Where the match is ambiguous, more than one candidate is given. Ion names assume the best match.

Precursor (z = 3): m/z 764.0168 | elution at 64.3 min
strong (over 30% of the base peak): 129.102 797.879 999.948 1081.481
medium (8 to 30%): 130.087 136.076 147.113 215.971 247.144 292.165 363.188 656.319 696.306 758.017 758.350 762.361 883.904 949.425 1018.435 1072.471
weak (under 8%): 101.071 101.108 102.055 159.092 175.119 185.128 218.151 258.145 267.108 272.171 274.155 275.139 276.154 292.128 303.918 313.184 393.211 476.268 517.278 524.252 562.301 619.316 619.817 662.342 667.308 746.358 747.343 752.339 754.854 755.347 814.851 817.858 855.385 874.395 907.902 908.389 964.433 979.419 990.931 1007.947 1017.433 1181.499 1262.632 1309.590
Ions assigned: y1 +K (147.113); y2 +E (276.154); y3 +S (363.188); y4 +L (476.268); y5 +W (662.342); y8^2+ +RSQ (517.278); y10^2+ +YD (656.319); y12^2+ +PD (762.361); y13^2+ +A (797.879); y14^2+ +D (855.385); y15^2+ +G (883.904); y16^2+ +M (949.425); y17^2+ +T (999.948); y18^2+ +Y (1081.481); b2 +KY (292.165); b3 +T (393.211); b4 +M (524.252); b6 +GD (696.306); b9 +APD (979.419); b14^2+ (814.851); b15^2+ +W (907.902); b16^2+ +L (964.433); b17^2+ +S (1007.947); b18^2+ +E (1072.471); y1-H2O (129.102); y1-NH3 (130.087); y2-H2O (258.145); y17-H2O^2+ (990.931); b2-H2O (274.155); b2-NH3 (275.139); a1 (101.108); parent-H2O^3+ (758.017); parent-NH3^3+ (758.350); immonium Q (101.071); immonium E (102.055); immonium Y (136.076); immonium W (159.092)
Call: KYTMGDAPDYDRSQWLSEK
Est. probability: 90%
Mods: none
Calculated monoisotopic mass: 2289.0372 Da
Precursor mass error: -3.8 ppm
Measured neutral mass: 2289.029 Da

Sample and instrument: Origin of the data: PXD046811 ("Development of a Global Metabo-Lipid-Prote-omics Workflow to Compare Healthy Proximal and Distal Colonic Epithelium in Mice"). The sample material stems from Mus musculus. Sample conditions: genotype: wild type; health: healthy. The protease here was trypsin. The instrument was Q Exactive HF-X, and the fragmentation method was HCD.